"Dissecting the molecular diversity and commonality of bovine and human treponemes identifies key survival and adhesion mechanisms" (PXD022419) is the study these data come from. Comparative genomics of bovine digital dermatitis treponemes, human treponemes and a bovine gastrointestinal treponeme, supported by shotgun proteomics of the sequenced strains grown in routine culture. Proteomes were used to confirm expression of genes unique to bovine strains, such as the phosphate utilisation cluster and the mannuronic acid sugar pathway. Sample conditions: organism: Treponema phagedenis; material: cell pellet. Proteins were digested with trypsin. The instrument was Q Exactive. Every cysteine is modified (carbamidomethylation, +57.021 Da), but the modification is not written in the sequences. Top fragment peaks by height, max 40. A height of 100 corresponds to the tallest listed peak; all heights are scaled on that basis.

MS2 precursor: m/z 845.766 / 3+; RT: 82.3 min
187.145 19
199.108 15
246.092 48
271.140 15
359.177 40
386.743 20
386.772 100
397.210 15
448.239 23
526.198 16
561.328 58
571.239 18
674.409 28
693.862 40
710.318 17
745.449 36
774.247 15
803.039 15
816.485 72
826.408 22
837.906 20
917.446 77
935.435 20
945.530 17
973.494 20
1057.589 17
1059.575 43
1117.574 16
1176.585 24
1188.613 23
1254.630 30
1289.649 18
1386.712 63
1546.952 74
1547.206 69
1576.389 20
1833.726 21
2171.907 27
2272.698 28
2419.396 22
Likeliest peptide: MNLAWLSGYLPTENEAALLETAK 99%
Modifications: none; Elemental formula: C114H179N27O36S; Matched intensity: 40%; Protein: V-type ATP synthase subunit I (atpI, A0A0B7GQ65); Residues: 257-279; Precursor neutral mass: 2534.276 Da; Stretches of unproven order: M1-N2, A4-L10, P11-T12, E20-K23
Matched peaks: b2 = 246.09, b3 = 359.18, y4 = 448.24, y5 = 561.33, internal-PTENE = 571.24, y6 = 674.41, y13++ = 693.86, y7 = 745.45, y8 = 816.49, y9 = 945.53, y10 = 1059.58, y11 = 1188.61, y13 = 1386.71